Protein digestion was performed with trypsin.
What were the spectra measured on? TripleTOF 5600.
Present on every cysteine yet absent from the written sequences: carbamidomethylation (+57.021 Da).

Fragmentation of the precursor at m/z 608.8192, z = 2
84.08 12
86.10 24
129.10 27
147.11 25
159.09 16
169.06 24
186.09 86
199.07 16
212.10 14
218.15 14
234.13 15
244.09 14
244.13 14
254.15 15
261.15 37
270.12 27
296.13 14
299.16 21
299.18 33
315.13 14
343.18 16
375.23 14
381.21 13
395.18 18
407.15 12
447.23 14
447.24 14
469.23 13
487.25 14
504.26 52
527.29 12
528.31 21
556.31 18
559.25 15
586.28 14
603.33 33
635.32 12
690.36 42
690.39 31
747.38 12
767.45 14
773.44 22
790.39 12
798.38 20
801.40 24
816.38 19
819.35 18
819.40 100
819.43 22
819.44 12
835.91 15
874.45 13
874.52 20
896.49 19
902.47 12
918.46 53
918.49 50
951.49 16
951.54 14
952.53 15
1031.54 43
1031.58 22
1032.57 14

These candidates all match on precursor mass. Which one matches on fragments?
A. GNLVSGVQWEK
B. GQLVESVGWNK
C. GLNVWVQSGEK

B, GQLVESVGWNK. Matches (b and y ions) = 1 for A, 10 for B and 1 for C.

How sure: very high
Peak assignments: 819.40 (y7), 186.09 (b2), 918.46 (y8), 504.26 (y4), 1031.54 (y9), 690.36 (y6), 261.15 (y2), 603.33 (y5), 147.11 (y1), 86.10 (L/I immonium), 801.40 (y7-H2O), 169.06 (b2-NH3), 343.18 (internal-VGW), 244.13 (y2-NH3), 381.21 (b4-NH3), 84.08 (K-NH3 immonium), 527.29 (b5)